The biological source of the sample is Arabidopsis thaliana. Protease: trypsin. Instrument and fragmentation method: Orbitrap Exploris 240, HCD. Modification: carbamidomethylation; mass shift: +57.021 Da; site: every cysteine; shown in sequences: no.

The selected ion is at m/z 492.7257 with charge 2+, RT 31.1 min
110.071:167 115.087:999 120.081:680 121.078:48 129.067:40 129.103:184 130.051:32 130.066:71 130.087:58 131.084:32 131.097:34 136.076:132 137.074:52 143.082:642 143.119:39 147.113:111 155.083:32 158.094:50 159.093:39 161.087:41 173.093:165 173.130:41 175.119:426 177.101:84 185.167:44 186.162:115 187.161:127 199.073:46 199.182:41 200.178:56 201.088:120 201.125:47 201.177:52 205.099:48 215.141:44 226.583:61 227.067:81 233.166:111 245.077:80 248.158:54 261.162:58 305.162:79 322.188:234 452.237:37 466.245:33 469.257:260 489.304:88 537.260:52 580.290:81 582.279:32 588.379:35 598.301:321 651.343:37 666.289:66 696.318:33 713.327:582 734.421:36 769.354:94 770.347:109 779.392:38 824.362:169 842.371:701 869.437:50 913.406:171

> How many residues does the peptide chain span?
8 residues long.

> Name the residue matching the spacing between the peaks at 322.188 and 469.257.
The two peaks differ by 147.069; this matches phenylalanine (F), residue mass 147.068.

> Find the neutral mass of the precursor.
Applying (m/z − 1.00728) × 2 yields 983.437 Da.

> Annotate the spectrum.
175.119 (y1+); 322.188 (y2+); 469.257 (y3+); 598.301 (y4+); 713.327 (y5+); 842.371 (y6+); 913.406 (y7+); 143.082 (b2+); 158.094 (y1-NH3+); 305.162 (y2-NH3+); 580.290 (y4-H2O+); 824.362 (y6-H2O+); 115.087 (a2+); 173.093 (internal AE-CO); 201.088 (internal AE); 227.067 (internal ED-H2O); 245.077 (internal ED); 120.081 (imm(F))

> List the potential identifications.
AAEDEFFR (high)

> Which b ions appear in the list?
b2.